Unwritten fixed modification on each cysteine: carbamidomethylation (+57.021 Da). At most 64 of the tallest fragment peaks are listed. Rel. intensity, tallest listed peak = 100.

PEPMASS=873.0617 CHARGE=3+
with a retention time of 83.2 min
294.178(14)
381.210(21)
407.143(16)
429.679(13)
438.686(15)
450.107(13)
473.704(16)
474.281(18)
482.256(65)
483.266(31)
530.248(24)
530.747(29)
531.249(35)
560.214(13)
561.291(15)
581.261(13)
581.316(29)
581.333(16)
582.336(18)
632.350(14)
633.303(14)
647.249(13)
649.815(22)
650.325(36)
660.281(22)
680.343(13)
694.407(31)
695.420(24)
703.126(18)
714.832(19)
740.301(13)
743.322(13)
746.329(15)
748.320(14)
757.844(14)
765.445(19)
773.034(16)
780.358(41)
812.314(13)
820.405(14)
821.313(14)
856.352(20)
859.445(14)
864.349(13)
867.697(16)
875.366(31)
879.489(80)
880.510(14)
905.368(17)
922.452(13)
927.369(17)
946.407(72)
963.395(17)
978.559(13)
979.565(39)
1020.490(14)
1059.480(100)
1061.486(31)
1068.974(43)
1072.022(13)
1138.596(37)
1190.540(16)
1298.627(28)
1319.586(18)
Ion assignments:
294.18 y2 +FK
381.21 y3 +S
482.26 y4 +T
581.33 y5 +V
694.41 y6 +L
765.45 y7 +A
879.49 y8 +N
978.56 y9 +V
1138.60 y10 +C
1298.63 y11 +C
649.82 y11^2+
560.21 b4
647.25 b5 +S
746.33 b6 +V
875.37 b7 +E
946.41 b8 +A
473.70 b8^2+
1059.48 b9 +L
530.25 b9^2+
1190.54 b10 +M
1319.59 b11 +E
660.28 b11^2+
740.30 b12^2+ +C
561.29 y10-NH3^2+
1020.49 y18-H2O^2+
429.68 b7-NH3^2+
450.11 internal ECC
530.75 b9^2+ M+1
531.25 b9^2+ M+2
Candidate: RECNSVEALMECCVNALVTSFK
Est. probability: 99%
Modified residues: only the fixed ones | Elemental formula: C107H177N31O37S4 | Mass error: -6.6 ppm | Matched intensity: 54% | Bond coverage: 17 of 21 | Organism: Homo sapiens | Observed mass: 2616.163 Da | Stretches of unproven order: R1-N4, F21-K22

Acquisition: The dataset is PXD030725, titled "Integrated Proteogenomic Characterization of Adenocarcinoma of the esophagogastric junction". Sample organism: Homo sapiens. Sample conditions: material: esophagogastric junction tissue. Digestion protease: trypsin. The instrument used was autoflex.